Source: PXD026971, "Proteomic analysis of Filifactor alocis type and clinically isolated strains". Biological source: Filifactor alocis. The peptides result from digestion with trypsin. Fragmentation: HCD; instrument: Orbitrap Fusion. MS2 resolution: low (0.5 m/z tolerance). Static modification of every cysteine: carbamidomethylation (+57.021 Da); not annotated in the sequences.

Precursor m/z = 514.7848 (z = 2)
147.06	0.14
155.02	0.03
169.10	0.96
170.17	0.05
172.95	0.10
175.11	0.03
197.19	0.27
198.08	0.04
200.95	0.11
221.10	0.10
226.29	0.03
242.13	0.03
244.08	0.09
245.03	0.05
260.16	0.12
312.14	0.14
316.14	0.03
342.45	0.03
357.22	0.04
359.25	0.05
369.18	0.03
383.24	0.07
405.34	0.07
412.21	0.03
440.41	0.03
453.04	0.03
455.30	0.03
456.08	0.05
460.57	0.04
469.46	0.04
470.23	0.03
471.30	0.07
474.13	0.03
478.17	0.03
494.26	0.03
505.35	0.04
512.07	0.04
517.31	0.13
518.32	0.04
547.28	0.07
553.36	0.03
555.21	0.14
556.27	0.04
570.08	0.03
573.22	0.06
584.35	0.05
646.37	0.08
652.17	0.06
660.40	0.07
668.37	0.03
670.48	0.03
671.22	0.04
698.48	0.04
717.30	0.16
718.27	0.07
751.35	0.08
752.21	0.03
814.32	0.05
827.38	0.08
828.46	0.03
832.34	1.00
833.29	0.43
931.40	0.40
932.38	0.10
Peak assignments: 832.34 y8 | 169.10 a2 | 833.29 y8 isotope | 931.40 y9 | 197.19 b2 | 717.30 y7 | 312.14 b3 | 147.06 y1 | 517.31 y5 | 260.16 y2 | 932.38 y9 isotope | 646.37 y6 | 751.35 b8-H2O | 718.27 y7 isotope | 383.24 b4 | 652.17 b7-H2O | 814.32 y8-H2O | 359.25 y3 | 512.07 b5 | 518.32 y5 isotope | 242.13 y2-H2O | 494.26 b5-H2O | 752.21 b8-H2O isotope
Call: PVDAEGTVLK (confidence 0.99)
Elemental formula: C45H77N11O16
Calculated monoisotopic mass: 1027.5550 Da
Precursor mass error: +0.1 ppm
Explained intensity: 69%
Backbone bonds with an ion: 8 of 9
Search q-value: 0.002
Source protein: Modulator of DNA gyrase family protein (HMPREF0389_01309, D6GT71)
Residues: 291-300
Organism: Filifactor alocis
Neutral mass: 1027.555 Da
Order not shown by the fragments: G6-T7